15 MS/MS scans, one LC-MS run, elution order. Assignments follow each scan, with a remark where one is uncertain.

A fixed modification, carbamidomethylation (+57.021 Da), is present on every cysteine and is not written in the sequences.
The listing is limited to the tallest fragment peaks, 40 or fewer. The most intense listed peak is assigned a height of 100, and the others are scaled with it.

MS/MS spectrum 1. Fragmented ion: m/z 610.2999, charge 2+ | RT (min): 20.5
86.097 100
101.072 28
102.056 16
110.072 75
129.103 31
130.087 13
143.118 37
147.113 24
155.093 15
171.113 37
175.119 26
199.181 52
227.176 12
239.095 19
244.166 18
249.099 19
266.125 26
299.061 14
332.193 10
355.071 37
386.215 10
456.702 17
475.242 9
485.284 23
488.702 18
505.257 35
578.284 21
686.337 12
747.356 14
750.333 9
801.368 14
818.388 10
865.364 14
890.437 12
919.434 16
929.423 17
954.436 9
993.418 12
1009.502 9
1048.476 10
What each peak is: {"y(1)": 175.119, "y(3)": 475.242, "y(5)": 750.333, "y(6)": 865.364, "y(7)": 993.418, "b(2)": 227.176, "y(5)-64": 686.337, "y(6)-64": 801.368, "y(7)-64": 929.423, "y(7)-17^2": 488.702, "a(2)": 199.181, "Imm-L/I": 86.097, "Imm-Q": 101.072, "Imm-H": 110.072}
Candidate: IIQDQM(+15.99)YHR, moderate, 80% or anything else, very low, 20%
Likely also present: VAETANEEEVK [z=2] - y(1) 147.113, b(2) 171.113, y(6) 747.356, y(7) 818.388, y(8) 919.434, y(9) 1048.476

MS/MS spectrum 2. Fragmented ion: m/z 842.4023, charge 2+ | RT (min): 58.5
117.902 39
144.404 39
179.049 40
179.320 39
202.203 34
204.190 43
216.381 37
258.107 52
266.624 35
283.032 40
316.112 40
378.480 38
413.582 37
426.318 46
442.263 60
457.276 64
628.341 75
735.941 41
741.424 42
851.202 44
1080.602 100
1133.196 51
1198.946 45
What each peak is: {"y(4)": 457.276, "y(6)": 628.341, "y(7)": 741.424, "y(10)": 1080.602, "b(3)": 316.112}
Candidate: GEEQCPELIGNPVNK, high, 90%
Modified residues: only the fixed ones
Chemical formula: C70H114N20O26S
Precursor mass error: -2.0 ppm
Bonds covered: 5 of 14
Species: Sparus aurata
Order not fixed by the main ion series: G1-E3, Q4-C5, P6-L8, G10-N11, P12-K15

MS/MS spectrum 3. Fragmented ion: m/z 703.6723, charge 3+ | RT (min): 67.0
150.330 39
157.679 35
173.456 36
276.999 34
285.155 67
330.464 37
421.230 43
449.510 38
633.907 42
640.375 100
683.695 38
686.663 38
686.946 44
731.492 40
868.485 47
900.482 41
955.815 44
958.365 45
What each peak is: {"y(6)": 640.375, "y(8)": 868.485, "b(3)": 285.155}
Candidate: NAVPEEDEEEVVEPAPVTR, low, 60% or anything else, low, 40%

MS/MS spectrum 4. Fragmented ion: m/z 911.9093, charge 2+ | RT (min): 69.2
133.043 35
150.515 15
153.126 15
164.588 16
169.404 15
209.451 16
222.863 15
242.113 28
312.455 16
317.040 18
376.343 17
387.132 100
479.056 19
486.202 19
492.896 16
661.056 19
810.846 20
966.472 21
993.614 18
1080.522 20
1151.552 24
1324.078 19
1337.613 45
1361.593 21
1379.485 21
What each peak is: {"y(9)": 966.472, "y(10)": 1080.522, "y(11)": 1151.552, "y(13)": 1337.613, "b(3)": 387.132, "b(4)": 486.202, "a(1)": 133.043}
Candidate: CPEVGEANAMCIATATK, high, 90%
Modified residues: only the fixed ones
Chemical formula: C73H123N21O27S3
Precursor mass error: -1.0 ppm
Bonds covered: 5 of 16
Species: Sparus aurata
Order not fixed by the main ion series: C1-E3, G5-E6, A9-K17

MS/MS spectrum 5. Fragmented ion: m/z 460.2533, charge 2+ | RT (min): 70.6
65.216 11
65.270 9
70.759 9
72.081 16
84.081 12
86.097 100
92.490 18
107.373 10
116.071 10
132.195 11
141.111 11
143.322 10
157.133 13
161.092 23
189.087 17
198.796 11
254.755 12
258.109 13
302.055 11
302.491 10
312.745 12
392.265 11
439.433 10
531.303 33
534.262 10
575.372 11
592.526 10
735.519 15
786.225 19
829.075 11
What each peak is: {"y(4)": 531.303, "b(2)": 189.087, "b(3)-18": 258.109, "a(2)": 161.092, "Imm-L/I": 86.097}
Candidate: STSIGWLR, high, 90%
Modified residues: none
Chemical formula: C41H66N12O12
Precursor mass error: -0.3 ppm
Bonds covered: 2 of 7
Species: Sparus aurata
Order not fixed by the main ion series: S1-T2, S3-I4, G5-R8

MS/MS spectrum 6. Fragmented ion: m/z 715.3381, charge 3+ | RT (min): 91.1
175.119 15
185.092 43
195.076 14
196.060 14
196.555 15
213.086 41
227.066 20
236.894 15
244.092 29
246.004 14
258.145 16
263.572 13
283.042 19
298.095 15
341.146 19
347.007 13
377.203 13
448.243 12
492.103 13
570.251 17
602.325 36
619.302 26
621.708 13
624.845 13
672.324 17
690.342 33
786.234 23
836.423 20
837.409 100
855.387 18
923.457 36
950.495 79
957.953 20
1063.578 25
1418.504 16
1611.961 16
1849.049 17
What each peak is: {"y(3)": 377.203, "y(5)": 619.302, "y(6)": 690.342, "y(7)": 837.409, "y(8)": 950.495, "y(9)": 1063.578, "b(2)": 213.086, "b(3)": 341.146, "y(2)-18": 258.145, "y(6)-18": 672.324, "y(16)-17^2": 957.953, "b(2)-18": 195.076, "a(2)": 185.092, "int(QD)": 244.092, "int(CH)": 298.095, "int(PQDQT)": 570.251}
Candidate: DPQDQTVCHLLFANQTEK, high, 90%
Modified residues: only the fixed ones
Chemical formula: C91H142N26O32S
Precursor mass error: -3.7 ppm
Bonds covered: 8 of 17
Species: Sparus aurata
Order not fixed by the main ion series: D1-P2, D4-H9, N14-Q15, T16-K18

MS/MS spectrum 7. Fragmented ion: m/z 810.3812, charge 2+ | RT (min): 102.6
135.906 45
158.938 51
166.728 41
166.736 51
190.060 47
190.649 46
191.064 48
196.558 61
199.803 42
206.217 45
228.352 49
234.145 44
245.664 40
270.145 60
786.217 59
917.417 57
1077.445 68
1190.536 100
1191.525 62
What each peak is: {"y(2)": 234.145, "y(7)": 917.417, "y(8)": 1077.445, "y(9)": 1190.536}
Candidate: AASTVLCNMFQYSK, high, 90%
Modified residues: only the fixed ones
Chemical formula: C70H110N18O22S2
Precursor mass error: -0.3 ppm
Bonds covered: 4 of 13
Species: Sparus aurata
Order not fixed by the main ion series: A1-V5, N8-Y12, S13-K14

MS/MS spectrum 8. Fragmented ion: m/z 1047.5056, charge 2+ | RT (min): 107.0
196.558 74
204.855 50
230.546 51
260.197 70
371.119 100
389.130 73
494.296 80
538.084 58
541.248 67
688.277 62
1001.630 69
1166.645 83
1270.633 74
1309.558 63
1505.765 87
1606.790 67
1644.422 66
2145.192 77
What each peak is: {"y(2)": 260.197, "y(4)": 494.296, "y(11)": 1166.645, "y(14)": 1505.765, "y(15)": 1606.790, "b(4)": 389.130, "b(4)-18": 371.119}
Candidate: DDSAVTSHDSSTNGLISFLK, high, 90%
Modified residues: none
Chemical formula: C88H140N24O35
Precursor mass error: +2.6 ppm
Bonds covered: 6 of 19
Species: Sparus aurata
Order not fixed by the main ion series: D1-A4, S7-D9, S10-I16, S17-F18, L19-K20

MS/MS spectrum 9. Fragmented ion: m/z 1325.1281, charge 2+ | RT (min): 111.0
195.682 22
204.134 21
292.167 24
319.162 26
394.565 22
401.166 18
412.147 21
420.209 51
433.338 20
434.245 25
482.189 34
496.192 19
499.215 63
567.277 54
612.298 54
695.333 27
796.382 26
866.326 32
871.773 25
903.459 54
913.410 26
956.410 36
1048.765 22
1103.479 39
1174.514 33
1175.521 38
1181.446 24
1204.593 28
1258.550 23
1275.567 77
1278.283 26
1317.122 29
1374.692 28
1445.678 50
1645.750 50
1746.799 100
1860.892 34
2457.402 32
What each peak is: {"y(2)": 204.134, "y(3)": 319.162, "y(4)": 420.209, "y(5)": 567.277, "y(6)": 695.333, "y(7)": 796.382, "y(8)": 956.410, "y(9)": 1103.479, "y(10)": 1174.514, "y(11)": 1275.567, "y(13)": 1445.678, "y(15)": 1645.750, "y(16)": 1746.799, "b(2)": 292.167, "b(8)": 903.459, "b(11)": 1204.593, "b(13)": 1374.692, "y(11)-17": 1258.550, "int(PESNA)": 499.215, "int(PESNAI)": 612.298, "y(10) iso1": 1175.521}
Candidate: YKPESNAITAEGITAFCTQFTDGK, very high, 99%
Modified residues: only the fixed ones
Chemical formula: C116H177N29O40S
Precursor mass error: -0.4 ppm
Bonds covered: 14 of 23
Species: Sparus aurata
Order not fixed by the main ion series: Y1-K2, P3-I8, A10-E11, G12-I13, G23-K24

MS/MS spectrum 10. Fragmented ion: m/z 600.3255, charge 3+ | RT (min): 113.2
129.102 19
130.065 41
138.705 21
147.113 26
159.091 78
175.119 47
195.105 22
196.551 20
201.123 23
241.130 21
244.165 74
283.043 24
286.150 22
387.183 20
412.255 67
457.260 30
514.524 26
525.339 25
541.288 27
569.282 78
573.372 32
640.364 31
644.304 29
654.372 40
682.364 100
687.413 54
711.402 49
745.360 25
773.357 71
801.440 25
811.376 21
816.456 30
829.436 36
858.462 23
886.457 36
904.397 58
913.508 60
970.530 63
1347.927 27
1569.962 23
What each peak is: {"y(1)": 175.119, "y(5)": 573.372, "y(6)": 687.413, "y(7)": 816.456, "y(8)": 913.508, "y(8)^2": 457.260, "y(9)": 970.530, "b(2)": 286.150, "b(4)": 569.282, "b(5)": 682.364, "b(6)": 829.436, "b(7)": 886.457, "a(4)": 541.288, "a(5)": 654.372, "a(6)": 801.440, "a(7)": 858.462, "Imm-W": 159.091}
Candidate: REPWLFGPENTALIR, very high, 99%
Modified residues: none
Chemical formula: C83H127N23O22
Precursor mass error: +1.1 ppm
Bonds covered: 9 of 14
Species: Sparus aurata
Order not fixed by the main ion series: R1-E2, P3-W4, T11-I14
Likely also present: TREAWEMWADIPAPK [z=3] - y(1) 147.113, y(2) 244.165, y(4) 412.255, y(5) 525.339, y(6) 640.364, y(7) 711.402, b(6) 773.357, b(7) 904.397

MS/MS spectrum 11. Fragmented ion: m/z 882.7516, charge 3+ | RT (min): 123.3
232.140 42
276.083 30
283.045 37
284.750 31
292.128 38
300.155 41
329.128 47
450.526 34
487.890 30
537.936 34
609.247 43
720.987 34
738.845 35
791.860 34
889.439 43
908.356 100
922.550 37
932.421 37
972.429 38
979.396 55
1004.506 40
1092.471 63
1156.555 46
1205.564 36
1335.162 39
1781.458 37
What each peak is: {"y(2)": 232.140, "y(5)": 609.247, "y(8)": 908.356, "y(9)": 979.396, "y(10)": 1092.471, "y(11)": 1205.564, "b(3)": 300.155}
Candidate: LGEVALAYAQAGCHIIAPSDMMDGR, high, 90%
Modified residues: only the fixed ones
Chemical formula: C112H180N32O36S3
Precursor mass error: -2.7 ppm
Bonds covered: 7 of 24
Species: Sparus aurata
Order not fixed by the main ion series: L1-E3, V4-H14, P18-D20, M21-D23, G24-R25

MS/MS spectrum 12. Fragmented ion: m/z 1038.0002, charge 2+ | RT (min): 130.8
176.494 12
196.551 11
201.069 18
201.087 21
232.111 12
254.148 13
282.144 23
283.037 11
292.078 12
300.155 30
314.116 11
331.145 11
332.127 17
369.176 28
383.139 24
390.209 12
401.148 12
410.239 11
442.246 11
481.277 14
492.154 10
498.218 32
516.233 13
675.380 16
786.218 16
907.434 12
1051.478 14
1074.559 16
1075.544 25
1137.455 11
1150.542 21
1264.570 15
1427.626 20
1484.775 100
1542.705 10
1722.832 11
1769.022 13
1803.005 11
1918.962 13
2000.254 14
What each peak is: {"y(6)": 675.380, "y(10)": 1075.544, "y(14)": 1484.775, "b(2)": 201.087, "b(3)": 332.127, "b(4)": 492.154, "b(3)-18": 314.116, "int(VPVN)": 410.239, "int(PVNVA)": 481.277}
Candidate: EAMCVPVNVAVDDGLTWAK, high, 90%
Modified residues: only the fixed ones
Chemical formula: C90H143N23O29S2
Precursor mass error: -0.2 ppm
Bonds covered: 6 of 18
Species: Sparus aurata
Order not fixed by the main ion series: E1-A2, P6-V9, A10-D13, G14-K19

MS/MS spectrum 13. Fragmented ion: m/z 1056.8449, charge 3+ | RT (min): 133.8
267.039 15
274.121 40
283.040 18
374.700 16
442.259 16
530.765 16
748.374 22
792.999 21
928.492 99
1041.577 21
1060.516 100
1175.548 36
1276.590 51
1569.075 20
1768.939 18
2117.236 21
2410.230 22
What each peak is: {"y(6)": 748.374, "y(9)": 1060.516, "y(9)^2": 530.765, "y(10)": 1175.548, "y(11)": 1276.590, "b(3)": 274.121}
Candidate: AAMFPETLETGTTILSTQTDPSQMTNVQR, low, 60% or anything else, low, 40%

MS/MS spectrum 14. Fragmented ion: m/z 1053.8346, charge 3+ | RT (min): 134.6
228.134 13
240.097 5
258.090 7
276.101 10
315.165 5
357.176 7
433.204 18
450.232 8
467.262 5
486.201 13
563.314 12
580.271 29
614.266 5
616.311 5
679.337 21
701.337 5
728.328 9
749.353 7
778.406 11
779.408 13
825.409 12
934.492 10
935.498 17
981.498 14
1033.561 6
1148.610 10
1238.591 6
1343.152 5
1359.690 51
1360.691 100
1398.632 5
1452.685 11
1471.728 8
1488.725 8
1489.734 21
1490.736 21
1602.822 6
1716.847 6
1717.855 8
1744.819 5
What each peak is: {"y(4)": 450.232, "y(5)": 563.314, "y(7)": 825.409, "y(9)": 981.498, "y(11)": 1238.591, "y(12)": 1398.632, "y(24)^2": 1343.152, "y(4)-17": 433.204, "b(2)-17": 240.097, "b(14)-18^2": 749.353, "b(16)-17": 1744.819}
Candidate: QQMSAGSLRVDNIDVFCEQGVFDLSSTR, high, 90%
Modified residues: only the fixed ones
Chemical formula: C132H211N39O47S2
Precursor mass error: +1.9 ppm
Bonds covered: 7 of 27
Species: Sparus aurata
Order not fixed by the main ion series: Q1-S4, A5-F16, E18-Q19, G20-V21, F22-D23, S25-R28
Likely also present: GMSLNLEPDNVGVVVFGNDK [z=2] - b(3) 276.101, y(5) 580.271, b(6) 616.311, y(6) 679.337, y(7) 778.406, y(9) 934.492, y(10) 1033.561, y(13) 1359.690, y(14) 1488.725

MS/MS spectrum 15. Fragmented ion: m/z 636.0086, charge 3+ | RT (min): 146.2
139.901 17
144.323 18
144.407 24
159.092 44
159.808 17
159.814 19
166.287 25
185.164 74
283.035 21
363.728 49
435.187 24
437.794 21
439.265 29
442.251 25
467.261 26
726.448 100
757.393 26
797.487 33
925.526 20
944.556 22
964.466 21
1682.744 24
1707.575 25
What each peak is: {"y(7)": 726.448, "y(7)^2": 363.728, "y(8)": 797.487, "y(9)": 944.556, "a(2)": 185.164, "int(FATD)": 435.187, "int(PAANL)": 467.261, "Imm-W": 159.092}
Candidate: VIFATDEWFAPAANLLK, low, 60% or anything else, low, 40%

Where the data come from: The biological source of the sample is Sparus aurata. Sample conditions: material: liver; trial: net handling; time: 45 days. Peptides were produced with trypsin as the protease. Data were collected on Q Exactive.